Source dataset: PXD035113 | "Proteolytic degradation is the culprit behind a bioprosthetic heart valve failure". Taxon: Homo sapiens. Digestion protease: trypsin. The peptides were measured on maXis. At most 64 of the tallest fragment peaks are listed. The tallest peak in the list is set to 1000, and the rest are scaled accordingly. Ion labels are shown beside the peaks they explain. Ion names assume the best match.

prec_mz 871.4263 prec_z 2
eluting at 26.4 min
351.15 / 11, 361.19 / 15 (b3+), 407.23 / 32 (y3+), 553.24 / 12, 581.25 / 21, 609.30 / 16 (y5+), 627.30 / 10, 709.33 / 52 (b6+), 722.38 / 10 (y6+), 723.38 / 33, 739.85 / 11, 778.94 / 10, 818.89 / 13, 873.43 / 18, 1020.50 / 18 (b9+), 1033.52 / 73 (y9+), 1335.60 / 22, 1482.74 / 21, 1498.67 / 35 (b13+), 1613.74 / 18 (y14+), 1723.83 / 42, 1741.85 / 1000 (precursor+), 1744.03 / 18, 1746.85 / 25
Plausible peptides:
  KMTSNFPVDLSDYPK [very high, 99%]
Modifications: none; Formula: C78H120N18O25S; Calculated mass: 1740.8393 Da; Precursor error: -0.7 ppm; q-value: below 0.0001; Protein match: Apolipoprotein B-100 (APOB, P04114); Neutral mass: 1740.838 Da; Residues the ladder does not order: M2-T3, S4-F6, P7-D9, S11-D12, P14-K15